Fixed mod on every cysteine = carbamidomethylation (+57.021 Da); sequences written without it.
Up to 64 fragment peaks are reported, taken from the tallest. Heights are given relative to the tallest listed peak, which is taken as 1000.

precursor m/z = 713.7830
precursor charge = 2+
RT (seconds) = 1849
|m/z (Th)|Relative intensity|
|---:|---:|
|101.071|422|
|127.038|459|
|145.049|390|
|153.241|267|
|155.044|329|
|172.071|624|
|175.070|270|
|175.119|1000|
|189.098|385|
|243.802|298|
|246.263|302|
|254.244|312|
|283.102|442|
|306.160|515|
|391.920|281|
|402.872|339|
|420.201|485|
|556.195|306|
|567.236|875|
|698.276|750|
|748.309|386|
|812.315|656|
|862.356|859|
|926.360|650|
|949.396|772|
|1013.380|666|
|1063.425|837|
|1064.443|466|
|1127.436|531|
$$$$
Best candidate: GNQNSNNMM(ox)NMR
Conf.: 70%
Alternatives: GNQNSNNMMNM(ox)R (prob. 25%)
Marked peaks, taking the likeliest candidate:
ion	m/z
y1	175.119
y2	306.160
y3	420.201
y4	567.236
y5	698.276
y6	812.315
y7	926.360
y9	1127.436
b2	172.071
y8-CH4SO	949.396
b2-NH3	155.044
b3-NH3	283.102
immonium Q	101.071

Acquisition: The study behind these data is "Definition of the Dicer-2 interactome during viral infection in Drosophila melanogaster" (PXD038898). Species of origin: Drosophila melanogaster. Conditions of this sample: material: whole adult flies; extract: anti-GFP immunoprecipitate. The protease here was trypsin. Spectrometer: Q Exactive.